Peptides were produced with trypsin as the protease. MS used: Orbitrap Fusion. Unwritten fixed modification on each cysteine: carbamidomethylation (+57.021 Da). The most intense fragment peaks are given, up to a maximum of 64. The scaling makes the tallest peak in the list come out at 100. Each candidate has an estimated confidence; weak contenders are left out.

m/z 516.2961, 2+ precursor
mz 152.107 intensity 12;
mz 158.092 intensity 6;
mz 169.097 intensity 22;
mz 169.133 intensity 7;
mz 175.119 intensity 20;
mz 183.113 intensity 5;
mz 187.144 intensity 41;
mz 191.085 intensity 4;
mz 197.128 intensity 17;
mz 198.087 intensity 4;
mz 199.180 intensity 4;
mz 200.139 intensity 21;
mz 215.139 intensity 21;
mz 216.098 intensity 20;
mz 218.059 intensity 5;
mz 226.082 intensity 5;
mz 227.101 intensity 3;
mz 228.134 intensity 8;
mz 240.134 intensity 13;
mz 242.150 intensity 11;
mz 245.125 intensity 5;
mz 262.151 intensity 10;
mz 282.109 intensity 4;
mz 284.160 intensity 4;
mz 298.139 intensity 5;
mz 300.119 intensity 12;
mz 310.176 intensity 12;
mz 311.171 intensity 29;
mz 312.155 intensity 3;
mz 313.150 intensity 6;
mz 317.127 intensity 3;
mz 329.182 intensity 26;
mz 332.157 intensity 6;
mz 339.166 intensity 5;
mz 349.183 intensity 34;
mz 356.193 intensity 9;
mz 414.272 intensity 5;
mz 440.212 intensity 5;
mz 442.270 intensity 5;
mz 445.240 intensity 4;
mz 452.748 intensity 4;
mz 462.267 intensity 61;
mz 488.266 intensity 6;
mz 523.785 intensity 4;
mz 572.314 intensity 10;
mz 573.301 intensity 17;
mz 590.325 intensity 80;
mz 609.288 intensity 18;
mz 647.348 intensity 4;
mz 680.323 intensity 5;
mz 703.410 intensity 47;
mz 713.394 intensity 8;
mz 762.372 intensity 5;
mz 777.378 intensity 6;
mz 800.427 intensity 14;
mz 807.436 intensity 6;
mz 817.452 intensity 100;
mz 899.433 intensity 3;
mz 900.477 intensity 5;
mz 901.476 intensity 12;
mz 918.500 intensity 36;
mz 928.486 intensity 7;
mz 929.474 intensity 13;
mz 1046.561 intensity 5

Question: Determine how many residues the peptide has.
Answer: The peptide has 9 residues.

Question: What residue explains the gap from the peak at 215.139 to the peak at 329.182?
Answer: Between the peaks lies a gap of 114.043, matching asparagine (N), for which the residue mass is 114.043.

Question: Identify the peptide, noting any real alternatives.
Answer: LTNLQLSSR, probability 99%

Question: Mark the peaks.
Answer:
y_1-NH3 158.09
y_1 175.12
a_2 187.14
b_2-H2O 197.13
TN-H2O internal 198.09
NL-CO internal 200.14
b_2 215.14
TN internal 216.10
NL internal 228.13
LQ internal 242.15
y_2-NH3 245.13
y_2 262.15
b_3-H2O 311.17
b_3-NH3 312.16
b_3 329.18
y_3-NH3 332.16
y_3 349.18
NLQ internal 356.19
a_4 414.27
b_4 442.27
y_4-NH3 445.24
y_4 462.27
y_5-H2O 572.31
y_5-NH3 573.30
y_5 590.33
y_6 703.41
y_7-NH3 800.43
y_7 817.45
y_8-NH3 901.48
y_8 918.50
Probably co-isolated: APEAAKPAAPAAPAAPAPSDYK [z=4] - b_2 169.10, b_3 298.14, y_2 310.18, b_5 440.21, y_5 609.29, y_6 680.32, y_7 777.38, b_9 807.44, b_12 1046.56